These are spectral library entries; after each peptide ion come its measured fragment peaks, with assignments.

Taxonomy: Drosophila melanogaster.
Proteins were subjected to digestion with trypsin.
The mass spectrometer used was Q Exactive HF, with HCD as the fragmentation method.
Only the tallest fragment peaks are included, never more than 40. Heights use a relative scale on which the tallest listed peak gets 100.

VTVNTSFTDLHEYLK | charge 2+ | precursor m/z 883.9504
> 147.113: 17 "y1"
> 173.129: 30 "a2"
> 183.113: 32 "b2-H2O"
> 201.123: 40 "b2"
> 210.087: 24
> 214.118: 23
> 228.098: 36
> 282.181: 23 "b3-H2O"
> 303.465: 66
> 303.507: 21
> 315.168: 21 "internal TVN"
> 423.266: 17 "y3"
> 561.326: 19
> 689.361: 23 "y5"
> 725.851: 17 "y12-NH3^2"
> 734.367: 16 "y12^2"
> 749.360: 23
> 819.405: 21
> 862.438: 22
> 865.401: 21
> 866.384: 26
> 917.477: 30 "y7"
> 1001.518: 100
> 1003.530: 30
> 1018.524: 54 "y8"
> 1019.508: 24
> 1072.557: 35
> 1073.548: 42
> 1159.591: 67
> 1160.584: 87
> 1165.608: 54 "y9"
> 1166.594: 23
> 1252.626: 62 "y10"
> 1306.662: 23
> 1307.652: 38
> 1353.665: 42 "y11"
> 1420.682: 21
> 1421.691: 40
> 1450.682: 27 "y12-NH3"
> 1467.726: 58 "y12"
Estimated confidence: 0.99